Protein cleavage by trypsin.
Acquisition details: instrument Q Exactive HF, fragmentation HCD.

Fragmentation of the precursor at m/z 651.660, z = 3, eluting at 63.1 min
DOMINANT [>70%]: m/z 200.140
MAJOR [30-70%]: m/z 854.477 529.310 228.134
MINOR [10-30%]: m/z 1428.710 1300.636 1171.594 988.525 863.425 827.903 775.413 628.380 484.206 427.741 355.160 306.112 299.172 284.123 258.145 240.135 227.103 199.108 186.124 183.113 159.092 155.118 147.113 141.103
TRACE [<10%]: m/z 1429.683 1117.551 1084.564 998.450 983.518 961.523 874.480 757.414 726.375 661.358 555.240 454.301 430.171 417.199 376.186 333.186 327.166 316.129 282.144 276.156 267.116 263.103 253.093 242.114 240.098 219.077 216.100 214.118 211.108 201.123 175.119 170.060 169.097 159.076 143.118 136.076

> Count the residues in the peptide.
Peptide length = 18 residues.

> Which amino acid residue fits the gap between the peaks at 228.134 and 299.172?
The gap amounts to 71.038; the matching residue is alanine (A) at residue mass 71.037.

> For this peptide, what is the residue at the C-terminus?
Lysine (K).

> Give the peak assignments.
- 147.113: y(1) +K
- 276.156: y(2) +E
- 529.310: y(4) +PR
- 628.380: y(5) +V
- 757.414: y(6) +E
- 854.477: y(7) +P
- 427.741: y(7)^2+
- 983.518: y(8) +E
- 1084.564: y(9) +T
- 1171.594: y(10) +S
- 1300.636: y(11) +E
- 1428.710: y(13) +GA
- 827.903: y(15)^2+ +PE
- 863.425: y(16)^2+ +A
- 228.134: b(2) +NI
- 299.172: b(3) +A
- 258.145: y(2)-18
- 211.108: b(2)-17
- 282.144: b(3)-17
- 200.140: a(2)
- 141.103: internal AP-28
- 169.097: internal AP
- 199.108: internal PE-28
- 227.103: internal PE
- 284.123: internal PEG
- 355.160: internal APEG
- 484.206: internal PEGAE

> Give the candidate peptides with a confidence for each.
NIAPEGAESTEPEVPREK
Confidence in the match: 99%
Competing matches: none close

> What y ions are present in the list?
y1, y2, y4, y5, y6, y7, y8, y9, y10, y11, y13, y15 and y16.